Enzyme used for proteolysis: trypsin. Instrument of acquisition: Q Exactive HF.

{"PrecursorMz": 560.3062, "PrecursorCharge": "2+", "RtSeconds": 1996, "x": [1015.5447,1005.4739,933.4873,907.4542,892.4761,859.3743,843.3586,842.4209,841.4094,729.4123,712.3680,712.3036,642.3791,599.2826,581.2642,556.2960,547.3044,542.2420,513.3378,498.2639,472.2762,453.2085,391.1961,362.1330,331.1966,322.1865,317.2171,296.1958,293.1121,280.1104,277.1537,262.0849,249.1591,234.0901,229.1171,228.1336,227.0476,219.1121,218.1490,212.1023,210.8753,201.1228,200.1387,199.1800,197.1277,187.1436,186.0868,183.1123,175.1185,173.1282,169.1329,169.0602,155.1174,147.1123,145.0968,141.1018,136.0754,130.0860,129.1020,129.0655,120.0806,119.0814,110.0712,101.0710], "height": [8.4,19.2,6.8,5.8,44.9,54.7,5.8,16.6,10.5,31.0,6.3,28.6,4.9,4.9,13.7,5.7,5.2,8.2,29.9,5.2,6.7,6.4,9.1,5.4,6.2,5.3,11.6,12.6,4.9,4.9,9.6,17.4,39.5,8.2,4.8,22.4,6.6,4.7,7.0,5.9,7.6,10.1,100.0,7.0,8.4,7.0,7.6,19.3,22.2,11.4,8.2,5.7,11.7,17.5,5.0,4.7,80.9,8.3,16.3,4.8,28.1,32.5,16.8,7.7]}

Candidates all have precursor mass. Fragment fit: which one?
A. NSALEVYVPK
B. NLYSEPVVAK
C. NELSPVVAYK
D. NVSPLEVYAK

B; NLYSEPVVAK.

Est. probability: 0.99
Fragment annotation: 147.1123 y1 | 218.1490 y2 | 317.2171 y3 | 513.3378 y5 | 642.3791 y6 | 729.4123 y7 | 892.4761 y8 | 228.1336 b2 | 391.1961 b3 | 129.1020 y1-H2O | 130.0860 y1-NH3 | 201.1228 y2-NH3 | 200.1387 a2 | 296.1958 int. PVV | 136.0754 Imm-Y
Likely interfering peptide: TC[+57.0215]FMQYDR (2+, m/z 560.73): 175.1185 y1 | 262.0849 b2 | 453.2085 y3 | 581.2642 y4 | 712.3036 y5 | 859.3743 y6